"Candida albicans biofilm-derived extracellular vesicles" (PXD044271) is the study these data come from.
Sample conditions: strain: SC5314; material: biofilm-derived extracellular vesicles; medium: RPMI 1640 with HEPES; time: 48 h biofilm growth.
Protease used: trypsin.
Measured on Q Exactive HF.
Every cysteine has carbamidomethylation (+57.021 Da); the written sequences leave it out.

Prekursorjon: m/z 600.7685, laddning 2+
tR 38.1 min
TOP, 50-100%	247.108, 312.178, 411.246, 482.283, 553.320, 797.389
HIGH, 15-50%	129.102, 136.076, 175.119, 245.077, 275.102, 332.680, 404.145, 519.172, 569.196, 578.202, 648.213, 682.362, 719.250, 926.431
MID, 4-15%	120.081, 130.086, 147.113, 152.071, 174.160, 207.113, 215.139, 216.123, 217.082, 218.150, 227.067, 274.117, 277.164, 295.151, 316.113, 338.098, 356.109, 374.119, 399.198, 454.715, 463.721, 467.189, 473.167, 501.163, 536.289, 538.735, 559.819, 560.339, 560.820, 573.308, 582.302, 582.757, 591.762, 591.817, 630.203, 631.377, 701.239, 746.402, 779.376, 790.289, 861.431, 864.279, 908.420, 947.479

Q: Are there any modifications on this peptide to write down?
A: Yes, the peptide carries cyclisation to pyroglutamate on the N-terminus.

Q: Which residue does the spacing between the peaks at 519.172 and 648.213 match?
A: Here the gap is 129.041, a match for glutamate (E) with its residue mass of 129.043.

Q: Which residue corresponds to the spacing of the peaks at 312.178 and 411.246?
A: The step is 99.068; valine (V) has residue mass 99.068 and matches it.

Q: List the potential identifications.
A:
  (-17.03)-QYEDEAAVHR 99%

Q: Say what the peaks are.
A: imm Y at 136.076, y1 at 175.119, int ED-CO at 217.082, int ED-H2O at 227.067, int ED at 245.077, a2 at 247.108, b2 at 275.102, y5++ at 277.164, y2-NH3 at 295.151, y2 at 312.178, int DEA at 316.113, y6-H2O++ at 332.680, int EDE-H2O at 356.109, int EDE at 374.119, y7++ at 399.198, b3 at 404.145, y3 at 411.246, y8-H2O++ at 454.715, y8++ at 463.721, y4 at 482.283, b4-H2O at 501.163, b4 at 519.172, y5-NH3 at 536.289, y5 at 553.320, precursor-H2O++ at 591.762, b5-H2O at 630.203, b5 at 648.213, y6 at 682.362, b6-H2O at 701.239, b6 at 719.250, y7-H2O at 779.376, b7 at 790.289, y7 at 797.389, y8-H2O at 908.420, y8 at 926.431

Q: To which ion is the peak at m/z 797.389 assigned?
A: That peak, m/z 797.389, is y7: the last 7 residues (DEAAVHR), charge 1+.

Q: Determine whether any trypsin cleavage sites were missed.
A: The peptide contains none.

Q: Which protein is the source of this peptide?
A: Alpha-1,2-mannosyltransferase MNN26 (MNN26, Q59R28), residues 596 to 605.